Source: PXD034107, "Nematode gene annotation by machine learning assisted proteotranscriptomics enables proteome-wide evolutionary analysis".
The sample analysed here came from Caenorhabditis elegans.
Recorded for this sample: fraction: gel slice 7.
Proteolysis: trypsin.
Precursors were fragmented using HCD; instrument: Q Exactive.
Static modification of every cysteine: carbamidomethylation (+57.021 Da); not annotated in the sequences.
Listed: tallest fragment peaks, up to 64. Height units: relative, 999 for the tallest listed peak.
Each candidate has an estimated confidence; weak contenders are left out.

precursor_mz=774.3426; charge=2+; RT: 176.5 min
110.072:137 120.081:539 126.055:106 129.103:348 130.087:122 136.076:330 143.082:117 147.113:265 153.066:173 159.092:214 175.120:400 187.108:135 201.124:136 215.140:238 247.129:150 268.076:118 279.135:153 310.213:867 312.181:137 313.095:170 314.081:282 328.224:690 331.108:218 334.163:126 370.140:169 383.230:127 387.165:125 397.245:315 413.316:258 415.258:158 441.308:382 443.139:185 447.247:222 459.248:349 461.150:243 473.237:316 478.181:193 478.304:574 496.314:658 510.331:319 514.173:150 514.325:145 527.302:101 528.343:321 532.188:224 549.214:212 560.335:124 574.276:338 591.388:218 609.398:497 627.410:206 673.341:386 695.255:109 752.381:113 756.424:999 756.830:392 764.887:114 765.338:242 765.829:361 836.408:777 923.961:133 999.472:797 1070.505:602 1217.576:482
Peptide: (ac)-QCFAYYVDFHR
Reliability: low, 45%
Other contenders: something unlisted [low, 55%]
Ions assigned: {"999.47": "y7", "836.41": "y6", "1070.51": "y8", "120.08": "imm F", "1217.58": "y9", "175.12": "y1", "673.34": "y5", "765.83": "precursor-NH3^2", "459.25": "y3", "574.28": "y4", "136.08": "imm Y", "314.08": "b2-NH3", "461.15": "b3-NH3", "765.34": "precursor-H2O^2", "532.19": "b4-NH3", "331.11": "b2", "549.21": "b4", "478.18": "b3", "313.10": "b2-H2O", "312.18": "y2", "110.07": "imm H", "143.08": "a1", "695.26": "b5-NH3"}